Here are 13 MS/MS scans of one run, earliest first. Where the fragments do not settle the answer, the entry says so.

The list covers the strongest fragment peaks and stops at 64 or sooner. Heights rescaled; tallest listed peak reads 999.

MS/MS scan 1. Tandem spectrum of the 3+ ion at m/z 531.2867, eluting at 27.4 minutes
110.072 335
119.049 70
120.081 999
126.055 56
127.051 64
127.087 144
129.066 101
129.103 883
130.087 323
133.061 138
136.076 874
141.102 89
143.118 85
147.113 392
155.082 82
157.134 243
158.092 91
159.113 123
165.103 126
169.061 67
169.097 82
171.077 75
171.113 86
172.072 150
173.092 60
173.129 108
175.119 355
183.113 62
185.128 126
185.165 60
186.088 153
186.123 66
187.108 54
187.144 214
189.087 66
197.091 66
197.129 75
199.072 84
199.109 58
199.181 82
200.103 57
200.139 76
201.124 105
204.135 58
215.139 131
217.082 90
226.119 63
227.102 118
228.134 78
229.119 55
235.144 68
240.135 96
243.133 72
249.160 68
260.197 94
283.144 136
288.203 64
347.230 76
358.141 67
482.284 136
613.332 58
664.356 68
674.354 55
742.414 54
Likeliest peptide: LAQSEAH[Oxidation]IIHESLK
Estimated probability: 20%
Alternative assignments: LAQSEAHIIH[Oxidation]ESLK (10%); other (70%)
Measured neutral mass: 1590.838 Da
Fragment matches (top candidate):
- 129.10: y1-18
- 147.11: y1
- 110.07: imm H
- 130.09: y1-17
- 157.13: a2
- 185.13: b2
- 260.20: y2
- 347.23: y3
- 613.33: y5

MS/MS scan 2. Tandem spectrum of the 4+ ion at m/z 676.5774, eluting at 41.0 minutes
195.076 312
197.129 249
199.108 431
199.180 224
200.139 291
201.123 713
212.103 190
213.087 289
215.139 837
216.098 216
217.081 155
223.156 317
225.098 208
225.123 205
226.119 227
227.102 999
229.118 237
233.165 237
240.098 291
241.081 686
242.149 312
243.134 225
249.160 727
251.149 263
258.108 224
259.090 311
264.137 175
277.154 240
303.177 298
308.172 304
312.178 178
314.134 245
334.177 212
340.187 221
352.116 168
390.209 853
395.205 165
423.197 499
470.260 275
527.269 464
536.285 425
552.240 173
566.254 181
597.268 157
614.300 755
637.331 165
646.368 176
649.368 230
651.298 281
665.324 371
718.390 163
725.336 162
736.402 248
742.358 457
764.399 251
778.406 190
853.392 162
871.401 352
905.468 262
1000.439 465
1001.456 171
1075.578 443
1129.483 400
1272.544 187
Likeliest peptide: unidentified
Measured neutral mass: 2702.280 Da

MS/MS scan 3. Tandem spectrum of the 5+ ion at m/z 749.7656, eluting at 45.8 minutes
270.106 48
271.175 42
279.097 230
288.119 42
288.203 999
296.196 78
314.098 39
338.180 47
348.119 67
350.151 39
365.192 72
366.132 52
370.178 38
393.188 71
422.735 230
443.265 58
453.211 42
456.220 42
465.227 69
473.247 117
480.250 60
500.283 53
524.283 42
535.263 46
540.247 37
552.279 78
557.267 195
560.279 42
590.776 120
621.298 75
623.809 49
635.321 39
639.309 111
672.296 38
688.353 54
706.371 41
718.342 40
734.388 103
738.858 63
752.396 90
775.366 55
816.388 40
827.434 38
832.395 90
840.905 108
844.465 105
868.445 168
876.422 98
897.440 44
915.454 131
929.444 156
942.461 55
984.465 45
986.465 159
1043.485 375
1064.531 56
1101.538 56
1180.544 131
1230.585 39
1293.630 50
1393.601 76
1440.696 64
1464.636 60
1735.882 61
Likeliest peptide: VSDLHSIYWEQSGNPTGHPVVFLHGGPGGGTSPSNR at M+1
Estimated probability: 95%
Alternative assignments: -
Modifications: none | Calculated monoisotopic mass: 3742.7877 Da | Matched intensity: 49% | Measured neutral mass: 3743.792 Da (M+1 peak)
Fragment matches:
- 1043.49: y12
- 868.45: y18^2
- 986.47: y11
- 929.44: y10
- 1180.54: y13
- 915.45: b8
- 590.78: y13^2
- 473.25: y4
- 639.31: b6
- 734.39: b7-18
- 752.40: b7
- 832.40: y9
- 296.20: PVV internal
- 552.28: b5
- 621.30: b6-18
- 365.19: LHGG internal
- 393.19: PTGH internal
- 465.23: y10^2
- 1440.70: y15
- 1735.88: y18
- 443.27: PVVF internal
- 1064.53: y22^2
- 1101.54: b9
- 775.37: y8
- 1293.63: y14
- 338.18: LHS internal
- 897.44: b8-18
- 524.28: a5
- 456.22: y4-17
- 560.28: y5
- 453.21: SDLH internal
- 718.34: y7
- 1230.59: b10
- 350.15: YW internal

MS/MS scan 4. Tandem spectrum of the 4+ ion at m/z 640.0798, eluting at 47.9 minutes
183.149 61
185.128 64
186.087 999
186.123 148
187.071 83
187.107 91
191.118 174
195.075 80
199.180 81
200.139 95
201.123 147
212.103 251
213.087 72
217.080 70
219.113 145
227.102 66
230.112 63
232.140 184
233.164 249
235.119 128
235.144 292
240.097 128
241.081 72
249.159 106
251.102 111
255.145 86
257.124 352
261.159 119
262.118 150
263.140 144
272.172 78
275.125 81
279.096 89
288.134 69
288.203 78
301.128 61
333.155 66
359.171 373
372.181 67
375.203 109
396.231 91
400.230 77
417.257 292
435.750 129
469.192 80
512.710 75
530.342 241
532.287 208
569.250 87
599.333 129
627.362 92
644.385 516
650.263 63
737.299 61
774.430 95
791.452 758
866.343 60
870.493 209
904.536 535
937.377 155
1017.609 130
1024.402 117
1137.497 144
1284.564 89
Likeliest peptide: ANAFLSPHHYDSEAILFNIK[Carbamidomethyl]GR
Estimated probability: 40%
Alternative assignments: other (60%)
Measured neutral mass: 2556.290 Da
Fragment matches:
- 186.09: b2
- 791.45: y6
- 904.54: y7
- 644.39: y5
- 257.12: b3
- 417.26: y3
- 233.16: FL-28 internal
- 530.34: y4
- 232.14: y2
- 191.12: AF-28 internal
- 262.12: FN internal
- 201.12: LS internal
- 219.11: AF internal
- 240.10: b3-17
- 235.12: PH internal
- 261.16: FL internal
- 251.10: YD-28 internal
- 375.20: LFN internal
- 774.43: y6-17
- 627.36: y5-17
- 396.23: y6^2
- 279.10: YD internal
- 275.13: HH internal
- 400.23: y3-17
- 217.08: SE internal
- 372.18: PHH internal
- 333.16: NAF internal
- 185.13: AI internal
- 650.26: PHHYD internal
- 301.13: HY internal
- 737.30: PHHYDS internal

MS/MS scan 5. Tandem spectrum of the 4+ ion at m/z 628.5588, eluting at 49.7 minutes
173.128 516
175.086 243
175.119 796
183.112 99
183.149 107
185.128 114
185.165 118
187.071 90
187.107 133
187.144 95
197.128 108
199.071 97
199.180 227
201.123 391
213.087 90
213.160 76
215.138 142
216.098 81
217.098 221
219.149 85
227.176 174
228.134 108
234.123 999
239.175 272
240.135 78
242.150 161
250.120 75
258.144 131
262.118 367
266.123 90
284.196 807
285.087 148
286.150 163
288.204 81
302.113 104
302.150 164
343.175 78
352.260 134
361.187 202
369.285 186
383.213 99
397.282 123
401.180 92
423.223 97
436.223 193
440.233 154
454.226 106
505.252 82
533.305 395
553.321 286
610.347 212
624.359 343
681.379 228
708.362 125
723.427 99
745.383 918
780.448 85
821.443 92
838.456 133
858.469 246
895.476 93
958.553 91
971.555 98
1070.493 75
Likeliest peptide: NFVPGYHQSITGEWDVAGIAH[Carbamidomethyl]R
Estimated probability: 25%
Alternative assignments: NFVPGYH[Carbamidomethyl]QSITGEWDVAGIAHR (10%); other (65%)
Measured neutral mass: 2510.206 Da
Fragment matches (top candidate):
- 234.12: a2
- 175.12: y1
- 262.12: b2
- 553.32: y4
- 681.38: y6
- 610.35: y5
- 361.19: b3
- 242.15: AGI internal
- 440.23: y3
- 228.13: VAG internal
- 895.48: y8
- 401.18: WDV internal
- 780.45: y7
- 343.18: b3-18

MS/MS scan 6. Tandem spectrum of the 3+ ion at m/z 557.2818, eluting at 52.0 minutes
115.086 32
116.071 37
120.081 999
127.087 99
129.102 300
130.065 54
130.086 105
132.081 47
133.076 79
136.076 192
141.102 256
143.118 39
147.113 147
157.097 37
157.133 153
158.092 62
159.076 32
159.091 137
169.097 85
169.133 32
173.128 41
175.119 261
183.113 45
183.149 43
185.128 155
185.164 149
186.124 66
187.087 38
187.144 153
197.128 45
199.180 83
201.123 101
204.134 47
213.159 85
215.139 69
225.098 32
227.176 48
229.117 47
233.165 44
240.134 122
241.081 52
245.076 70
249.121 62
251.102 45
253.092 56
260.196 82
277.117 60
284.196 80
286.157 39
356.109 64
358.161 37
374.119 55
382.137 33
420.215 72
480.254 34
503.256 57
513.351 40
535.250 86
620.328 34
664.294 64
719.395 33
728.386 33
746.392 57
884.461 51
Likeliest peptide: K[Carbamidomethyl]AYDELFEEDLLK
Estimated probability: 45%
Alternative assignments: [Carbamidomethyl]-KAYDELFEEDLLK (30%); other (25%)
Measured neutral mass: 1668.824 Da
Fragment matches (top candidate):
- 120.08: b2-18^2
- 129.10: y1-18
- 136.08: imm Y
- 187.14: y3^2
- 147.11: y1
- 240.13: b2-17
- 130.09: y1-17
- 535.25: b4
- 260.20: y2
- 664.29: b5
- 356.11: EED-18 internal
- 746.39: y6
- 374.12: EED internal
- 358.16: DEL internal
- 728.39: y6-18

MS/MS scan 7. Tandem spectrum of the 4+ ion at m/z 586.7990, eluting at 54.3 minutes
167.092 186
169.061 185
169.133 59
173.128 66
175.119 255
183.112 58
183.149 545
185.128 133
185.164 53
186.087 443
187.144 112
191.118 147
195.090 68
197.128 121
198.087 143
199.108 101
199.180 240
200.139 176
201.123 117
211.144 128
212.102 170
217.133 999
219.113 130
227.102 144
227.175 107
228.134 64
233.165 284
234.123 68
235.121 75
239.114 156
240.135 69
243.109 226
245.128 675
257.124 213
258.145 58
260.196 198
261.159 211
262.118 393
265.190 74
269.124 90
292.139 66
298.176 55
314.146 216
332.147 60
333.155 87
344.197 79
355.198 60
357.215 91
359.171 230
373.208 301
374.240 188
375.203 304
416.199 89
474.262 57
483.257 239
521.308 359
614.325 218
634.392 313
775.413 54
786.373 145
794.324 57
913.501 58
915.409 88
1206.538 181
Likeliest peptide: ANAFLSPH[Carbamidomethyl]HYDSEAILFNIK
Estimated probability: 15%
Alternative assignments: ANAFLSPHH[Carbamidomethyl]YDSEAILFNIK (15%); other (70%)
Measured neutral mass: 2343.167 Da
Fragment matches (top candidate):
- 186.09: b2
- 521.31: y4
- 634.39: y5
- 375.20: LFN internal
- 257.12: b3
- 261.16: y4^2
- 260.20: y2
- 374.24: y3
- 169.06: b2-17
- 239.11: b3-18
- 357.22: y3-17
- 333.16: NAF internal
- 794.32: PH[Carbamidomethyl]HYDS internal
- 298.18: LSP internal

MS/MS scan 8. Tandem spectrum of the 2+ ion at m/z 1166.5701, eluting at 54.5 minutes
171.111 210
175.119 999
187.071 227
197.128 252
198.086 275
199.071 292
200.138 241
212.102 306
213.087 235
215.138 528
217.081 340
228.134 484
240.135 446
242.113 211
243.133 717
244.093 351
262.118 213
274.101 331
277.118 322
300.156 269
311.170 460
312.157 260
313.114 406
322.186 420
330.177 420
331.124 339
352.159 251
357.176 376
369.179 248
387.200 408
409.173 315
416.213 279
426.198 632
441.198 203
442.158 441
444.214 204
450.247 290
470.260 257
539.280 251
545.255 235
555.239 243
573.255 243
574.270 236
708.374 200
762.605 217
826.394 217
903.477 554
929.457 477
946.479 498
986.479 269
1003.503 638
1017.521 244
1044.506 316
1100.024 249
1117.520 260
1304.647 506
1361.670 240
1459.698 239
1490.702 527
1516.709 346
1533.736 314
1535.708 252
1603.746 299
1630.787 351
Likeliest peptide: unknown
Measured neutral mass: 2331.126 Da

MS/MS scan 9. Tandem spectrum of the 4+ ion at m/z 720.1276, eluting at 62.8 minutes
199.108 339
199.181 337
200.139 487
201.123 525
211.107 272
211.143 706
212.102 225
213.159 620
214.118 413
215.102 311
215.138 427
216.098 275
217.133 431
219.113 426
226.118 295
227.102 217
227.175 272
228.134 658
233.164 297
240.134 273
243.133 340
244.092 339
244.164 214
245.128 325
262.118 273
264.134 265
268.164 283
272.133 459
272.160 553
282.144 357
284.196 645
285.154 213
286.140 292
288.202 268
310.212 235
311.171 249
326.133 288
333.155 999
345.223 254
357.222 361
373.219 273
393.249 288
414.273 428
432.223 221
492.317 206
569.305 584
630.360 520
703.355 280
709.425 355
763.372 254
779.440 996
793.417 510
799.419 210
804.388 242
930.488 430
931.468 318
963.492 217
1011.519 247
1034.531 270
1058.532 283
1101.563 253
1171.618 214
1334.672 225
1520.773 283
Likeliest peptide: SAIVQVDAAPFKQWYLQHYGVEIGR at M+2
Estimated probability: 75%
Alternative assignments: SAIVQVDAAPFKQ[Deamidated]WYLQHYGVEIGR at M+1 (10%); other (15%)
Measured neutral mass: 2876.481 Da (M+2 peak)
Fragment matches (top candidate):
- 272.16: b3
- 630.36: y6
- 793.42: y7
- 930.49: y8
- 1058.53: y9
- 1520.77: y12
- 345.22: y3
- 1334.67: y11
- 1171.62: y10
- 244.16: a3

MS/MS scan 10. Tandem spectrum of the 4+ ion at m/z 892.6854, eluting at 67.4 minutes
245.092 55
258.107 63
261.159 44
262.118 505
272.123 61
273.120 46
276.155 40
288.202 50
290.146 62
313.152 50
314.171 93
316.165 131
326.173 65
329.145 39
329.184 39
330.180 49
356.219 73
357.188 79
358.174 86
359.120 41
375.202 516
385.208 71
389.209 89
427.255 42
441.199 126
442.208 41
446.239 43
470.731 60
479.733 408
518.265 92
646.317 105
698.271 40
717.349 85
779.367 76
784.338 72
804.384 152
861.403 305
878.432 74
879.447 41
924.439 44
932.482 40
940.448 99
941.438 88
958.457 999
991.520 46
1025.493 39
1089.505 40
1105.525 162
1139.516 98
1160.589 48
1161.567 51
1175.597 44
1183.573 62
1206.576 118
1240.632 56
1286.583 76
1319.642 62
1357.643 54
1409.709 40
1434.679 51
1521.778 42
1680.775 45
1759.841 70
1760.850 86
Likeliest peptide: none found
Measured neutral mass: 3566.712 Da

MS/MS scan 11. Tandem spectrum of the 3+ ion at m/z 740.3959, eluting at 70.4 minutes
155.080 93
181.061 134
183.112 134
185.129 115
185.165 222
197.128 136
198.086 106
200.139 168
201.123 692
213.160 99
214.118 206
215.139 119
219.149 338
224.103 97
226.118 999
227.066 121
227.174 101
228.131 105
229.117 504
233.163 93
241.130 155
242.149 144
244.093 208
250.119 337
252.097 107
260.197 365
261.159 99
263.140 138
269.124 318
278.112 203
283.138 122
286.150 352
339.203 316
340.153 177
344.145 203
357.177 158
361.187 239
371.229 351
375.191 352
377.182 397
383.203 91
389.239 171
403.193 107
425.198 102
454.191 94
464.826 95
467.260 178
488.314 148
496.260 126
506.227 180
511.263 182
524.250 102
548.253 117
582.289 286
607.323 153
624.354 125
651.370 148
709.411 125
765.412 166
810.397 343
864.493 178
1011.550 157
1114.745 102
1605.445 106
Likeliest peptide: K[Carbamyl]NPQLQDLDIFVNYVEIK
Estimated probability: 75%
Alternative assignments: [Carbamyl]-KNPQLQDLDIFVNYVEIK (15%)
Measured neutral mass: 2218.166 Da
Fragment matches (top candidate):
- 377.18: VNY internal
- 260.20: y2
- 286.15: b2
- 371.23: y3-18
- 269.12: b2-17
- 339.20: PQL internal
- 582.29: PQLQD internal
- 361.19: FVN internal
- 344.15: DLD internal
- 511.26: b4
- 506.23: NYVE internal
- 467.26: PQLQ internal
- 864.49: y7
- 389.24: y3
- 765.41: y6
- 357.18: LQD internal
- 1011.55: y8
- 607.32: b5-17
- 651.37: y5
- 488.31: y4
- 624.35: b5
- 524.25: FVNY internal
- 383.20: b3

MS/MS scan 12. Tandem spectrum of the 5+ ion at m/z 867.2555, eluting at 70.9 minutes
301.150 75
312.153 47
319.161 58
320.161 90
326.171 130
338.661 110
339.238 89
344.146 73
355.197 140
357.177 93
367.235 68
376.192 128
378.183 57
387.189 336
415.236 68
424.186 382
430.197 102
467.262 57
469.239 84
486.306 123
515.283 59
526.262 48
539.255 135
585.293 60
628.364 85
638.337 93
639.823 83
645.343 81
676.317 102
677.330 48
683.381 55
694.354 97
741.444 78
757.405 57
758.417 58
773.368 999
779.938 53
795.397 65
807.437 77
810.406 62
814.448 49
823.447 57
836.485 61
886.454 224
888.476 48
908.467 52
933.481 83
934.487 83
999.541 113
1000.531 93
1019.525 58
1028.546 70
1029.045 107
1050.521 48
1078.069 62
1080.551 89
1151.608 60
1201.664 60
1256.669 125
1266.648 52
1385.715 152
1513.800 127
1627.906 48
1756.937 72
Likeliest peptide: FFEITPEKNPQLQDLDIFVNSVEIKEGSLLLPHYNSR at M+2
Estimated probability: 45%
Alternative assignments: FFEITPEKNPQLQDLDIFVNSVEIKEGSILLPHYNSR at M+2 (45%)
Measured neutral mass: 4331.241 Da (M+2 peak)
Fragment matches (top candidate):
- 773.37: y6
- 424.19: b3
- 387.19: y6^2
- 886.45: y7
- 1385.72: y12
- 355.20: PEK internal
- 539.26: y4
- 376.19: y3
- 1513.80: y13
- 1256.67: y11
- 999.54: y8
- 338.66: y5^2
- 1029.05: y18^2+i
- 676.32: y5
- 694.35: PEKNPQ internal
- 357.18: LQD internal
- 1000.53: y26^3
- 469.24: PEKN internal
- 301.15: VNS internal
- 344.15: DLD internal
- 1028.55: y18^2
- 1078.07: y19^2
- 1151.61: y20^2
- 1019.53: y18-18^2
- 467.26: PQLQ internal
- 378.18: y6-18^2
- 757.41: y13^2

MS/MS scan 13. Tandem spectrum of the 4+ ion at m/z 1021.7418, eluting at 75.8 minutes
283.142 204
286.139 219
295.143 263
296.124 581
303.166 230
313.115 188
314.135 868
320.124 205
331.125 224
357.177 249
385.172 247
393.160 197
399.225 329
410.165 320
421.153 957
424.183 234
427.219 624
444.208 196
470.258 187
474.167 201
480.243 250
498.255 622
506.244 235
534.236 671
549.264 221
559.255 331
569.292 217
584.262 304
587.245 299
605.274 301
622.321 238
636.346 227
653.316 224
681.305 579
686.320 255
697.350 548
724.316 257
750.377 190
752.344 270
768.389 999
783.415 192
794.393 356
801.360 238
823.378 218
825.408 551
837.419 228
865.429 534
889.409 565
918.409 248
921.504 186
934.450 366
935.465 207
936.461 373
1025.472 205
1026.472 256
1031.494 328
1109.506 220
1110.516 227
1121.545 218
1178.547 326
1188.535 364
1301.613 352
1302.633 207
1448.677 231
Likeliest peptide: AAQPSEIAPC[Carbamidomethyl]YLFLASLQDSSYFTGQVLHPN[Deamidated]GGM[Oxidation]IVNA
Estimated probability: 75%
Alternative assignments: other (25%)
Measured neutral mass: 4082.938 Da
Fragment matches:
- 768.39: b8
- 421.15: PC[Carbamidomethyl]Y internal
- 314.14: PSE internal
- 534.24: PC[Carbamidomethyl]YL internal
- 427.22: PSEI internal
- 498.26: PSEIA internal
- 296.12: PSE-18 internal
- 681.31: PC[Carbamidomethyl]YLF internal
- 889.41: y9
- 825.41: y9-64
- 697.35: b7
- 1188.54: b11
- 794.39: PC[Carbamidomethyl]YLFL internal
- 1301.61: b12
- 399.23: y4-17
- 584.26: b6
- 587.25: PN[Deamidated]GGM[Oxidation]I internal
- 1026.47: y10
- 357.18: LQD internal
- 1448.68: b13
- 303.17: y3
- 331.13: QDS internal
- 286.14: y3-17
- 1025.47: b10
- 474.17: PN[Deamidated]GGM[Oxidation] internal
- 444.21: SLQD internal
- 750.38: b8-18
- 313.12: QDS-18 internal

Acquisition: Proteolysis: trypsin. The peptide ions were fragmented by HCD.